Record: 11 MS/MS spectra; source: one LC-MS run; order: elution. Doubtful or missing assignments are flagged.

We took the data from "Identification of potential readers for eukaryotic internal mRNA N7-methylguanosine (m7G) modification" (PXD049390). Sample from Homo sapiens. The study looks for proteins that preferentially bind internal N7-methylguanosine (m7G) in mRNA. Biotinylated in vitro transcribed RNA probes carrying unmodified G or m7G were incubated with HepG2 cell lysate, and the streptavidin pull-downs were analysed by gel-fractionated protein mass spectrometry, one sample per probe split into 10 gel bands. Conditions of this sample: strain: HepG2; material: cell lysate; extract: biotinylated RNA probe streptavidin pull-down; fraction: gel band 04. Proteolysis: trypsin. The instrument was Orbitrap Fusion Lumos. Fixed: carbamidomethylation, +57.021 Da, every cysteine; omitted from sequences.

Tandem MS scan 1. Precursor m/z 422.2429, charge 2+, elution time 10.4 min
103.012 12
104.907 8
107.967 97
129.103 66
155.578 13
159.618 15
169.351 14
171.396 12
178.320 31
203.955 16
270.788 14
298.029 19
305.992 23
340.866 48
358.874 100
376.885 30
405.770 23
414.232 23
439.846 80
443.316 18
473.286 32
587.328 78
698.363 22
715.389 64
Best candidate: KQNGAIGR
Est. probability: 90%
Modified residues: none; Error: -1.2 ppm; Bond coverage: 3 of 7; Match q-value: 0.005; Protein: ATP-dependent RNA helicase DHX15 (DHX15, O43143); Residues the ladder does not order: G4-R8
Explained peaks: y5 (473.286); y6 (587.328); y7-17 (698.363); y7 (715.389)

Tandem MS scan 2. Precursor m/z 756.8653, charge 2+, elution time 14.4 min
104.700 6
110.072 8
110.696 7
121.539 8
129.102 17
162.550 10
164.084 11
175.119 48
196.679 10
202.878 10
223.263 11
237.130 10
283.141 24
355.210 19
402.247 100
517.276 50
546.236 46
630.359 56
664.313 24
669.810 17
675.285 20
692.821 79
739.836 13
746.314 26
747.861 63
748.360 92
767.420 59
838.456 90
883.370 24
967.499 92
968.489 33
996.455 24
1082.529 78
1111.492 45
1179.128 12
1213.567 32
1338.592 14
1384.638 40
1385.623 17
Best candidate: KGNMDEAHIDQVR
Est. probability: 99%
Modified residues: none; Error: +0.6 ppm; Bond coverage: 11 of 12; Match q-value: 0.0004; Protein: Lysine-rich nucleolar protein 1 (KNOP1, Q1ED39); Residues the ladder does not order: Q11-V12
Explained peaks: imm H (110.072); y1 (175.119); b3-17 (283.141); y3 (402.247); y4 (517.276); b5 (546.236); y5 (630.359); y11(2+) (664.313); b12(2+) (669.810); b6 (675.285); y12(2+) (692.821); b7 (746.314); prec-18(2+) (747.861); prec-17(2+) (748.360); y6 (767.420); y7 (838.456); b8 (883.370); y8 (967.499); b9 (996.455); y9 (1082.529); b10 (1111.492); y10 (1213.567); b12 (1338.592); y12 (1384.638)

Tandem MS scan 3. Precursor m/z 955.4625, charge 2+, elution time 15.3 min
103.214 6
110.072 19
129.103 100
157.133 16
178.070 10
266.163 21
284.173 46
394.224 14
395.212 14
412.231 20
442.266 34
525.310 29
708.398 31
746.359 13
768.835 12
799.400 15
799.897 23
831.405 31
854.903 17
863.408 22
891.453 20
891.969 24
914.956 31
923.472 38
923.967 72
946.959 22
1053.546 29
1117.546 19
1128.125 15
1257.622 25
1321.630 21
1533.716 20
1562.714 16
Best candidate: AIKEM[Oxidation]GFTNM[Oxidation]TEIQHK
Est. probability: 90%
Modified residues: oxidation on M5 and oxidation on M10; Error: +1.6 ppm; Bond coverage: 7 of 15; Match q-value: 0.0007; Protein: ATP-dependent RNA helicase DDX18 (DDX18, Q9NVP1); Residues the ladder does not order: A1-I2, K3-E4, G6-F7, T8-E12, H15-K16
Explained peaks: imm H (110.072); y1-18 (129.103); a2 (157.133); y2-18 (266.163); y2 (284.173); y3-18 (394.224); y3 (412.231); b4 (442.266); y4 (525.310); y14-64(2+) (831.405); y14-17(2+) (854.903); y14(2+) (863.408); prec-17(2+) (946.959); y9 (1117.546); y11-64 (1257.622); y11 (1321.630); y13-64 (1533.716)

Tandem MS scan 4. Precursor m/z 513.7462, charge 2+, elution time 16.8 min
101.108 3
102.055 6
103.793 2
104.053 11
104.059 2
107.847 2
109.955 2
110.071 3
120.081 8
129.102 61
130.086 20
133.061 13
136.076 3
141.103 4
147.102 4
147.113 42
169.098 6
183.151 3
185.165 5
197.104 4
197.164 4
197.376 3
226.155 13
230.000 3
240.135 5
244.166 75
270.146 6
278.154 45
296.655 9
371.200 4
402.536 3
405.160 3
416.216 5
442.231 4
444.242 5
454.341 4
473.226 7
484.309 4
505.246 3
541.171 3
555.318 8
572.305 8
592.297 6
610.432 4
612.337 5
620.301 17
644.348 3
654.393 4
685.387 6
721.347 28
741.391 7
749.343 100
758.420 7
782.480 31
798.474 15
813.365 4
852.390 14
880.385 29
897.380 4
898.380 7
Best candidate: GRVCFEMK
Est. probability: 95%
Modified residues: only the fixed ones; Error: -0.8 ppm; Bond coverage: 5 of 7; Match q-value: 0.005; Protein: Heterogeneous nuclear ribonucleoprotein U-like protein 1 (HNRNPUL1, Q9BUJ2); Residues the ladder does not order: G1-R2, V3-C4
Explained peaks: imm K (101.108); imm E (102.055); imm M (104.053); imm F (120.081); y1-18 (129.102); y1-17 (130.086); y1 (147.113); b2-17 (197.104); y2 (278.154); b4 (473.226); b5 (620.301); a6 (721.347); b6 (749.343); y6 (813.365); a7 (852.390); b7 (880.385)
Looks chimeric with: KVLLGVGDPK, charge 2, m/z 513.32; its peaks: y2 (244.166); y4 (416.216); b4 (454.341); y6 (572.305); b6 (610.432); y7 (685.387); b8 (782.480); y8 (798.474)

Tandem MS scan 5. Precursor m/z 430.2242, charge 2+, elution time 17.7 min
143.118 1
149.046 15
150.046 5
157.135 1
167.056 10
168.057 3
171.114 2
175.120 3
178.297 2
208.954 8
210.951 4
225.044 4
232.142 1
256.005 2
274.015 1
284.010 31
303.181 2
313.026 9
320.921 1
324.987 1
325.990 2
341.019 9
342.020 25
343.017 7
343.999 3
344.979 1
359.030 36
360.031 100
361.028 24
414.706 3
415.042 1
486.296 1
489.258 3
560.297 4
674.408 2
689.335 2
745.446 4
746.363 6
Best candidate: LGEAWAGR
Est. probability: 90%
Modified residues: none; Error: -1.1 ppm; Bond coverage: 7 of 7; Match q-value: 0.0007; Protein: TATA box-binding protein-associated factor RNA polymerase I subunit C (TAF1C, Q15572); Residues the ladder does not order: none
Explained peaks: a2 (143.118); b2 (171.114); y1 (175.120); y2 (232.142); y3 (303.181); y4 (489.258); y5 (560.297); y6 (689.335); y7 (746.363)

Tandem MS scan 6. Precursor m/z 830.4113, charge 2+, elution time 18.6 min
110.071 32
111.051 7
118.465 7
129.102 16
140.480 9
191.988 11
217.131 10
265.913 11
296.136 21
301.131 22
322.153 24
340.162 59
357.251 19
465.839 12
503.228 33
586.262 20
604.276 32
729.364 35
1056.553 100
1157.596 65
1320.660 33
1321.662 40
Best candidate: TTHYTPLACGSNPLK
Est. probability: 90%
Modified residues: only the fixed ones; Error: -0.4 ppm; Bond coverage: 5 of 14; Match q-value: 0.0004; Protein: H/ACA ribonucleoprotein complex subunit DKC1 (DKC1, O60832); Residues the ladder does not order: P6-N12, P13-K15
Explained peaks: imm H (110.071); y1-18 (129.102); HY internal (301.131); b3-18 (322.153); b3 (340.162); y3 (357.251); b4 (503.228); b5-18 (586.262); b5 (604.276); y13(2+) (729.364); y10 (1056.553); y11 (1157.596); y12 (1320.660); y12 M+1 (1321.662)

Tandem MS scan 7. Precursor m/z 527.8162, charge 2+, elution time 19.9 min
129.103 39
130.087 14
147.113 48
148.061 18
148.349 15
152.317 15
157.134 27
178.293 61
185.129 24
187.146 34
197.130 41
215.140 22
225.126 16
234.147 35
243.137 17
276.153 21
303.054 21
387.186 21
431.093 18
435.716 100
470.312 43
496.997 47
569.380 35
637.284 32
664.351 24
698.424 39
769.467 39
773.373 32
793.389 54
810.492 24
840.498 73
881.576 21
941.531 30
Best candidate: no confident match

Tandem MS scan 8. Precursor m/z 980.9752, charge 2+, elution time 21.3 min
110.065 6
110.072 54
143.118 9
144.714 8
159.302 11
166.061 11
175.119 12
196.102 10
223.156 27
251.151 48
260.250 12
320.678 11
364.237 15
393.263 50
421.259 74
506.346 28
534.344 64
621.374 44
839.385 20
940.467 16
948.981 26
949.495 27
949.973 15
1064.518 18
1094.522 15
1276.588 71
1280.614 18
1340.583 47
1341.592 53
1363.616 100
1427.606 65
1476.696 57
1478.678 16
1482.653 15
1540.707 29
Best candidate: GILHLSPDVYQEM[Oxidation]EASR
Est. probability: 90%
Modified residues: oxidation on M13; Error: -0.1 ppm; Bond coverage: 5 of 16; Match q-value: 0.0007; Protein: Double-stranded RNA-binding protein Staufen homolog 2 (STAU2, Q9NUL3); Residues the ladder does not order: G1-L3, P7-S16
Explained peaks: imm H (110.072); a2 (143.118); y1 (175.119); ILH internal (364.237); a4 (393.263); b4 (421.259); a5 (506.346); b5 (534.344); b6 (621.374); y14(2+) (839.385); prec-64(2+) (948.981); y11-64 (1276.588); y11 (1340.583); y11 M+1 (1341.592); y12-64 (1363.616); y12 (1427.606); y13-64 (1476.696); y13 (1540.707)

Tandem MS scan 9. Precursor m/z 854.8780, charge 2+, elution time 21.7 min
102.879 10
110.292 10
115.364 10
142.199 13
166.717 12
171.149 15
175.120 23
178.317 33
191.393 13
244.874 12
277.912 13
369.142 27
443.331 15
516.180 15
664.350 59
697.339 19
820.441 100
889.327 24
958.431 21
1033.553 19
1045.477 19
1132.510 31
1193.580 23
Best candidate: [Gln->pyro-Glu]-QEQM[Oxidation]CNVGVSMGLTR
Est. probability: 90%
Modified residues: cyclisation to pyroglutamate on the N-terminus and oxidation on M4; Error: +2.1 ppm; Bond coverage: 6 of 14; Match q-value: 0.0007; Protein: Guanine nucleotide-binding protein-like 3 (GNL3, Q9BVP2); Residues the ladder does not order: Q1-Q3, N6-V7, G8-V9, S10-T14
Explained peaks: y1 (175.120); b3 (369.142); b4 (516.180); y6 (664.350); y8 (820.441); b7 (889.327); y10 (1033.553); y11 (1193.580)

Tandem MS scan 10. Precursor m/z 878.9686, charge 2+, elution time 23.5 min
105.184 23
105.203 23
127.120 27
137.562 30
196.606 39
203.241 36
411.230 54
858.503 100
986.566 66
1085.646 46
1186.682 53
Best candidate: [Gln->pyro-Glu]-QVVTCTVQGETLLAVR
Est. probability: 90%
Modified residues: cyclisation to pyroglutamate on the N-terminus; Error: +2.1 ppm; Bond coverage: 5 of 15; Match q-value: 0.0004; Protein: Isoform 2 of TATA box-binding protein-associated factor RNA polymerase I subunit C (TAF1C, Q15572-2); Residues the ladder does not order: Q1-T4, G9-R16
Explained peaks: b4 (411.230); y8 (858.503); y9 (986.566); y10 (1085.646); y11 (1186.682)

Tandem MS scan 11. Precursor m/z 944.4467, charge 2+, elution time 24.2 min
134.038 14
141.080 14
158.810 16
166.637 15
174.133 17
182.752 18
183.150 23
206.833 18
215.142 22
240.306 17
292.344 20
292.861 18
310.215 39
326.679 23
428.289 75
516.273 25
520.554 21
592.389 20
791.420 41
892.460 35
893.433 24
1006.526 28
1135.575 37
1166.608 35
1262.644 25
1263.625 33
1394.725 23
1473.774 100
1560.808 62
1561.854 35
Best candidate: MTGM[Oxidation]GEVDFLTFDPIAK
Est. probability: 65%
Not ruled out: M[Oxidation]TGMGEVDFLTFDPIAK (20%)
The doubt is over which residue is modified.
Protein: TATA box-binding protein-associated factor RNA polymerase I subunit B (TAF1B, Q53T94)
Explained peaks for the first candidate: y4 (428.289); y7 (791.420); y10 (1166.608); y12 (1394.725)